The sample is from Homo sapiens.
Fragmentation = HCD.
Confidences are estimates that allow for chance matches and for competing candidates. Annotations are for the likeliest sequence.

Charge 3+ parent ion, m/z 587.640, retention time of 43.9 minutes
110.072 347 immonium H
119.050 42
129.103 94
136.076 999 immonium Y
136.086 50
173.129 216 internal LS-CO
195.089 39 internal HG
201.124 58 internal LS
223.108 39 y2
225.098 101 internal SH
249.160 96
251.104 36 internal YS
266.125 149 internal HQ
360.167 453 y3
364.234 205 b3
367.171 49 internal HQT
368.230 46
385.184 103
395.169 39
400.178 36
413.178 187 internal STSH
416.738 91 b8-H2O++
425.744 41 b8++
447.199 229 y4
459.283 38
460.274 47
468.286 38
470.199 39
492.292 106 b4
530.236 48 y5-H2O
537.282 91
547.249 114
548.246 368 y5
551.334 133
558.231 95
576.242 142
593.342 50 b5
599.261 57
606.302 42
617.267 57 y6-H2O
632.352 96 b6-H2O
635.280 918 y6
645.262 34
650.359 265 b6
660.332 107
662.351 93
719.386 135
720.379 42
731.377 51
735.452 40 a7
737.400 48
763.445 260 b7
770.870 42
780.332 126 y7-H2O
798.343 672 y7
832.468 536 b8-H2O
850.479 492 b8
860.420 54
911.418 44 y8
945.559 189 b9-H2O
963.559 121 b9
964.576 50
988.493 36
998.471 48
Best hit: LLHQTGLSLYSTSHGF, 0.99
Monoisotopic mass: 1759.8893 Da | Matched intensity: 79% | From protein: Ethylmalonyl-CoA decarboxylase (ECHDC1, Q9NTX5) | Position in protein: 23-38 | Taxon: Homo sapiens | Measured neutral mass: 1759.898 Da